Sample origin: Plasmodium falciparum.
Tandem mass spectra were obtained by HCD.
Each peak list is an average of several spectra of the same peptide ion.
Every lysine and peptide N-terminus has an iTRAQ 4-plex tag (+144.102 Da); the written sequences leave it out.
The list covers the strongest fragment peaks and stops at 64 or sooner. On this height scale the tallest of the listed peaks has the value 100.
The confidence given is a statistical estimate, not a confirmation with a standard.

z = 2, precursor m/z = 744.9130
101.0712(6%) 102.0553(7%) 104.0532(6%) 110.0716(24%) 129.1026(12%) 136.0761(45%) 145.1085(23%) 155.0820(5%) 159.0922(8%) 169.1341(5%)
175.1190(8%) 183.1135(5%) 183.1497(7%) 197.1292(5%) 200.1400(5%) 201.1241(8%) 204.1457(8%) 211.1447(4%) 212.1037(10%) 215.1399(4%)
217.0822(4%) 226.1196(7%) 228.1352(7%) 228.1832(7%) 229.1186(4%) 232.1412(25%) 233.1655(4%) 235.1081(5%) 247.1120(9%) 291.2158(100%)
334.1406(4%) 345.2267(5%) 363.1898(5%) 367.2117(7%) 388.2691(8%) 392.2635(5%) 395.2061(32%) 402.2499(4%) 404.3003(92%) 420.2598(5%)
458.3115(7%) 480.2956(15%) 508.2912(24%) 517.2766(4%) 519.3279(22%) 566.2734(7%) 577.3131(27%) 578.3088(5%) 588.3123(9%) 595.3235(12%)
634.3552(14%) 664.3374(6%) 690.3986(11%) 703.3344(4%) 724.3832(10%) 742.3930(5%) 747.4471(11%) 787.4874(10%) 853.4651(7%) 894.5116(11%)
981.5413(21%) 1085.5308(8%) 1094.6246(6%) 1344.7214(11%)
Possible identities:
1. SYLSFLDDIK	0.99
Modifications: only the fixed ones
Formula: C64[13C]6H109N13[15N]2O20
Calculated mass: 1487.8115 Da
Intensity explained: 67%
From protein: Apurinic-apyrimidinic endonuclease 1 (APN1, Q8IE02)
Protein positions: 398-407
Organism: Plasmodium falciparum
Order not shown by the fragments: none
Peak identities:
101.0712(6%)(?) 102.0553(7%)(?) 104.0532(6%)(?) 110.0716(24%)(?) 129.1026(12%)(?) 136.0761(45%)(imm. Y) 145.1085(23%)(tag ion) 155.0820(5%)(?) 159.0922(8%)(?) 169.1341(5%)(?)
175.1190(8%)(?) 183.1135(5%)(int(LS-H2O)) 183.1497(7%)(?) 197.1292(5%)(?) 200.1400(5%)(?) 201.1241(8%)(int(LS)) 204.1457(8%)(a1) 211.1447(4%)(?) 212.1037(10%)(?) 215.1399(4%)(?)
217.0822(4%)(?) 226.1196(7%)(?) 228.1352(7%)(?) 228.1832(7%)(?) 229.1186(4%)(int(LD)) 232.1412(25%)(b1) 233.1655(4%)(?) 235.1081(5%)(int(SF)) 247.1120(9%)(?) 291.2158(100%)(y1)
334.1406(4%)(?) 345.2267(5%)(?) 363.1898(5%)(?) 367.2117(7%)(a2) 388.2691(8%)(?) 392.2635(5%)(?) 395.2061(32%)(b2) 402.2499(4%)(?) 404.3003(92%)(y2) 420.2598(5%)(?)
458.3115(7%)(?) 480.2956(15%)(a3) 508.2912(24%)(b3) 517.2766(4%)(?) 519.3279(22%)(y3) 566.2734(7%)(?) 577.3131(27%)(b4-H2O) 578.3088(5%)(b4-H2O M+1) 588.3123(9%)(?) 595.3235(12%)(b4)
634.3552(14%)(y4) 664.3374(6%)(?) 690.3986(11%)(?) 703.3344(4%)(?) 724.3832(10%)(b5-H2O) 742.3930(5%)(b5) 747.4471(11%)(y5) 787.4874(10%)(?) 853.4651(7%)(?) 894.5116(11%)(y6)
981.5413(21%)(y7) 1085.5308(8%)(b8) 1094.6246(6%)(y8) 1344.7214(11%)(?)